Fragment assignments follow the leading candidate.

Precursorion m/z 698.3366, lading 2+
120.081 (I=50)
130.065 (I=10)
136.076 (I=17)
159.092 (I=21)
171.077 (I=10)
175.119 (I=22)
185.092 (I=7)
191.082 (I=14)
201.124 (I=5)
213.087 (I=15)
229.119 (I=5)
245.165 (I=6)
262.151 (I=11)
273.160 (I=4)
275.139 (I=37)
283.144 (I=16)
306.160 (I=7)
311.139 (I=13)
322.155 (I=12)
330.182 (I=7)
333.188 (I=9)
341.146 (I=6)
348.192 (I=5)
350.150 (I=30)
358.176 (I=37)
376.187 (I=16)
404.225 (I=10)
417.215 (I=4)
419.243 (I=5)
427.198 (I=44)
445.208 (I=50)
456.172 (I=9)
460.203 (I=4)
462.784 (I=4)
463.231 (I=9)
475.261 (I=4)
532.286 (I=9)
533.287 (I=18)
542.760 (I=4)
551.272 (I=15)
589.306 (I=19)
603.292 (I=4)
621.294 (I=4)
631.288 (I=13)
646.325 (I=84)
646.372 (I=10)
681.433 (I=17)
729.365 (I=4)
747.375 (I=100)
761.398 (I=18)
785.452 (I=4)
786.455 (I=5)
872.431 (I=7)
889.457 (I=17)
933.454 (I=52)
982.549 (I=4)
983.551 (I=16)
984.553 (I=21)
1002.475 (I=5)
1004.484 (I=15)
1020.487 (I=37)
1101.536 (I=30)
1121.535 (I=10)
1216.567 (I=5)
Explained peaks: {"175.119": "y1 +R", "262.151": "y2 +S", "333.188": "y3 +A", "404.225": "y4 +A", "475.261": "y5 +A", "532.286": "y6 +G", "589.306": "y7 +G", "646.325": "y8 +G", "747.375": "y9 +T", "933.454": "y10 +W", "1020.487": "y11 +S", "1121.535": "y12 +T", "275.139": "b2 +[+27.9949]-VF", "376.187": "b3 +T", "729.365": "y9-H2O", "1002.475": "y11-H2O", "358.176": "b3-H2O", "445.208": "b4-H2O", "631.288": "b5-H2O", "348.192": "a3", "120.081": "Imm-F", "159.092": "Imm-W"}
Ranked matches:
1) [+27.9949]-VFTSWTGGGAAASR (fairly high, 90%)
Mods: formylation on the N-terminus; Molecular formula: C61H90N18O20; Monoisotopic mass: 1394.6579 Da; Order not fixed by the main ion series: V1-F2

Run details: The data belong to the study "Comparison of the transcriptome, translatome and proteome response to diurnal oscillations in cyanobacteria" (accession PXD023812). Sample source (organism): Synechocystis sp. PCC 6803 substr. GT-I. The proteins underwent trypsin digestion. How were the spectra acquired? On Q Exactive HF, using HCD.